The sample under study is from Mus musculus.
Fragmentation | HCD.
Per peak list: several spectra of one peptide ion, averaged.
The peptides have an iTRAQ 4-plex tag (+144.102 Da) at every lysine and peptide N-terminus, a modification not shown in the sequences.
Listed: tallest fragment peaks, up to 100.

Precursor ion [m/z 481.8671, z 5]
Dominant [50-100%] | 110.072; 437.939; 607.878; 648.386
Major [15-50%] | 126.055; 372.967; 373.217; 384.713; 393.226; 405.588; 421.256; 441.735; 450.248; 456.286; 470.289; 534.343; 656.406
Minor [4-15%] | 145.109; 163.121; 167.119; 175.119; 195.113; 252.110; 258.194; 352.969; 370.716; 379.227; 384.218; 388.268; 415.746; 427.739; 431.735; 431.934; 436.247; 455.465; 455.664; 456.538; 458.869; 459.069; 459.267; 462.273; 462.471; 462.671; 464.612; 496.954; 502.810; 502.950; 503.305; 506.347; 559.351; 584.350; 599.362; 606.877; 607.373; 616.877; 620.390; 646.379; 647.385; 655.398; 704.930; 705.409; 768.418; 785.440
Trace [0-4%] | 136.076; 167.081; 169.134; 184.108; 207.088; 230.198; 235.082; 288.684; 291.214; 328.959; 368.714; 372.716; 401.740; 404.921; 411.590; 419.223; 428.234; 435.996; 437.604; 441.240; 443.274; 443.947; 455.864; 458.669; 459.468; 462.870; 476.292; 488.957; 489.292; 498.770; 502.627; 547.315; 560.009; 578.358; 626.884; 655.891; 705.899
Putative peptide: LYINHNPPPLS[Phospho]KSKER
Confidence: tentative, 50%
Other possibilities: LYINHNPPPLSKS[Phospho]KER - tentative, 45%
The fragments leave the site open.
From protein: THO complex subunit 2 (Thoc2, B1AZI6); Location: 1438-1453; Organism: Mus musculus
Ions assigned under the best match:
110.072	immonium H
607.878	y8-H3PO4++
648.386	b4
656.406	y9-H3PO4++
450.248	b6++
393.226	b5++
441.735	b6-NH3++
534.343	b3
421.256	b2
384.713	b5-NH3++
502.810	y6-H3PO4++
175.119	y1
145.109	intact tag
252.110	int. NH
258.194	b1
785.440	b5
502.950	y10+++
704.930	y10-H3PO4++
503.305	y6-H3PO4++ 13C
462.273	p-H3PO4^5
167.119	int. PP-CO
462.671	p-H3PO4^5 13C2
620.390	a4
506.347	a3
195.113	int. PP
768.418	b5-NH3
384.218	b5-H2O++
462.471	p-H3PO4^5 13C
288.684	y3++
136.076	immonium Y
230.198	a1
498.770	b7++
462.870	p-H3PO4^5 13C3
441.240	b6-H2O++